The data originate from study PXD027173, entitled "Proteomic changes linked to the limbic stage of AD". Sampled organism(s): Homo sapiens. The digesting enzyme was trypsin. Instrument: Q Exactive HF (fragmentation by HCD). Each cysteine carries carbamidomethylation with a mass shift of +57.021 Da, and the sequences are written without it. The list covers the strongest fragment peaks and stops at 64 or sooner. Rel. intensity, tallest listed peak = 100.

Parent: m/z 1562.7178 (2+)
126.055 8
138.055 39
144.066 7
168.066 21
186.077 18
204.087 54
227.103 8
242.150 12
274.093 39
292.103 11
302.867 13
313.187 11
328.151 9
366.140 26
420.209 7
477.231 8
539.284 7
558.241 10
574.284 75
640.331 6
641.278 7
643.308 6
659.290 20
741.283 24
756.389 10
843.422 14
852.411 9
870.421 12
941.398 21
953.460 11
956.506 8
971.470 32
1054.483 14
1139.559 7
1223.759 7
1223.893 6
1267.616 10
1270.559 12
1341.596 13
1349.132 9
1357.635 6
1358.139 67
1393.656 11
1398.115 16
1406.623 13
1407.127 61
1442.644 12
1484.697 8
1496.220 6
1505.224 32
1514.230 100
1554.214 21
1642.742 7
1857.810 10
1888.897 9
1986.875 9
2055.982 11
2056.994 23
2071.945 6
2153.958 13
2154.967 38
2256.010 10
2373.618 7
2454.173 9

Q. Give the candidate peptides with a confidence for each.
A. AGLAPETTETPAGASETAQATDLSLS[Phospho]PGGESK (confidence 99%)

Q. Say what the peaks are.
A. y4 = 420.21 | y5 = 477.23 | y6 = 574.28 | y7 = 741.28 | y9 = 941.40 | y10 = 1054.48 | y12 = 1270.56 | y13 = 1341.60 | y18 = 1857.81 | y22 = 2153.96 | y28++ = 1406.62 | b3 = 242.15 | b4 = 313.19 | b6 = 539.28 | b7 = 640.33 | b9 = 870.42 | b10 = 971.47 | b12 = 1139.56 | b14 = 1267.62 | y7-H3PO4 = 643.31 | y8-H3PO4 = 756.39 | y9-H3PO4 = 843.42 | y10-H3PO4 = 956.51 | y22-H3PO4 = 2055.98 | y28-H3PO4++ = 1357.64 | y28-NH3++ = 1398.12 | b9-H2O = 852.41 | b10-H2O = 953.46 | p-NH3++ = 1554.21 | int PET = 328.15 | int PETTE = 558.24 | int PETTET = 659.29 | y22-H3PO4 iso1 = 2056.99

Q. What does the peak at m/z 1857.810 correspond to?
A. It is y18 at m/z 1857.810: the last 18 residues (SETAQATDLSLSPGGESK), charge 1+.

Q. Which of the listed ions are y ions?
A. y4, y5, y6, y7, y9, y10, y12, y13, y18, y22 and y28.